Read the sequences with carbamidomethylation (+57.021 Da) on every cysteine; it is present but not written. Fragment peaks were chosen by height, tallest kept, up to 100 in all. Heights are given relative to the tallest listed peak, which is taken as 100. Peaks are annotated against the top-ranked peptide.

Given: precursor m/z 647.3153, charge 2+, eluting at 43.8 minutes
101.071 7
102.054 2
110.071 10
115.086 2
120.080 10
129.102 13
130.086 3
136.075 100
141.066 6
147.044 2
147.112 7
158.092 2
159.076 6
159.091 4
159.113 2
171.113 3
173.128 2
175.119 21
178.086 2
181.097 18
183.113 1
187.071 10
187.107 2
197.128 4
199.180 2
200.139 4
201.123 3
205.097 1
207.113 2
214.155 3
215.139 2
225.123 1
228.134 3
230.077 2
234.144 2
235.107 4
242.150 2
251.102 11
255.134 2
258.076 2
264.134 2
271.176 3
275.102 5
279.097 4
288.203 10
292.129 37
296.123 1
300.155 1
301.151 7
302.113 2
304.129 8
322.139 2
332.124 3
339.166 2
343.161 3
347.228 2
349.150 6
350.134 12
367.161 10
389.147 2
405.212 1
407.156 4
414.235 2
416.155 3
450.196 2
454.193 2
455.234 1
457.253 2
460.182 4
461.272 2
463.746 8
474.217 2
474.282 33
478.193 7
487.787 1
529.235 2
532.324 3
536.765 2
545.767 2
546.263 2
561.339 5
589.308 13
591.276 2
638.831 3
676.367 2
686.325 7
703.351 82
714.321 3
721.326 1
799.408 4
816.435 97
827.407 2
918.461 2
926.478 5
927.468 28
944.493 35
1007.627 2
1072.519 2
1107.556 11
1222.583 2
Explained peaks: y1 +R = 175.119, y2 +L = 288.203, y3 +W = 474.282, y4 +D = 589.308, y5 +N = 703.351, y6 +I = 816.435, y7 +Q = 944.493, y8 +Y = 1107.556, y9 +D = 1222.583, b2 +AD = 187.071, b3 +Y = 350.134, b4 +Q = 478.193, b5 +I = 591.276, y1-NH3 = 158.092, y2-NH3 = 271.176, y3-NH3 = 457.253, y5-NH3 = 686.325, y6-NH3 = 799.408, y7-H2O = 926.478, y7-NH3 = 927.468, y7-H2O²⁺ = 463.746, y8-NH3²⁺ = 545.767, b3-H2O = 332.124, b4-H2O = 460.182, a2 = 159.076, a3 = 322.139, a4 = 450.196, int IN-CO = 200.139, int QI-CO = 214.155, int IN = 228.134, int ND = 230.077, int QI = 242.150, int DY-CO = 251.102, int YQ-CO = 264.134, int DY = 279.097, int YQ = 292.129, int DW = 302.113, int IND = 343.161, int YQI = 405.212, int DYQ = 407.156, int NDW = 416.155, int INDW = 529.235, immonium Q = 101.071, immonium Y = 136.075, immonium W = 159.091
Peptide: ADYQINDWLR
Certainty: 99%
Other possibilities: nothing close
Mods: none | Molecular formula: C58H84N16O18 | Calculated mass: 1292.6149 Da | Precursor mass error: +0.8 ppm | Backbone bonds with an ion: 9 of 9 | Order not shown by the fragments: none

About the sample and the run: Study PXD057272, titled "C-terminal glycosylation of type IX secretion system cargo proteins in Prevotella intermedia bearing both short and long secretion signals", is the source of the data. The sample was prepared from Prevotella intermedia ATCC 25611 = DSM 20706. Sample conditions: strain: ATCC 25611; medium: brain-heart infusion and tryptic soy broth with hemin, vitamin K and cysteine; time: 24 h growth. enzyme=trypsin. What were the spectra measured on? Orbitrap Fusion Lumos.